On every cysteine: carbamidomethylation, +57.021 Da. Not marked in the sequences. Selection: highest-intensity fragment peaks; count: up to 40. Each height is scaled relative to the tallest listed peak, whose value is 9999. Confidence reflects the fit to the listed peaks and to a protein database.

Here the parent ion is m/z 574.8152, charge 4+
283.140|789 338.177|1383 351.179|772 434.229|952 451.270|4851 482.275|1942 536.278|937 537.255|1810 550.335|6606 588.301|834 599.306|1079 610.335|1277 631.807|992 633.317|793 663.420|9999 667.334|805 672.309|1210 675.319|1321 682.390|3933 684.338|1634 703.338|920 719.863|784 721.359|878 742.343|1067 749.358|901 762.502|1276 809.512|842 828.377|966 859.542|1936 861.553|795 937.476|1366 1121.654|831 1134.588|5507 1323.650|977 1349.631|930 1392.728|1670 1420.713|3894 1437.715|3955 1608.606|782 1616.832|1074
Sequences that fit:
  NVHWYQQKPGQAPVLVIYR [very strong]
Modified residues: none | Source protein: Immunoglobulin lambda variable 3-9 (IGLV3-9, A0A075B6K5) | Organism: Homo sapiens | Measured neutral mass: 2295.232 Da | Order not fixed by the main ion series: N1-H3, Y5-Q6, Q7-A12, Y18-R19
Labelled peaks: 283.140 = internal-PGQ | 338.177 = y2 | 351.179 = b3 | 451.270 = y3 | 482.275 = internal-QQKP | 537.255 = b4 | 550.335 = y4 | 663.420 = y5 | 675.319 = b11-NH3²⁺ | 762.502 = y6 | 828.377 = b6 | 859.542 = y7 | 1349.631 = b11-NH3 | 1437.715 = b12

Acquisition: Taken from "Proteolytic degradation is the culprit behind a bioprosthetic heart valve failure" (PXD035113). Organism: Homo sapiens. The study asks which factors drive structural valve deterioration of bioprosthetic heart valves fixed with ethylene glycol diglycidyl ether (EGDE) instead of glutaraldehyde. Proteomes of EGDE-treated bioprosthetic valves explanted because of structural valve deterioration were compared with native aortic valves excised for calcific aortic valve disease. Protease used: trypsin. Mass spectrometer used: maXis.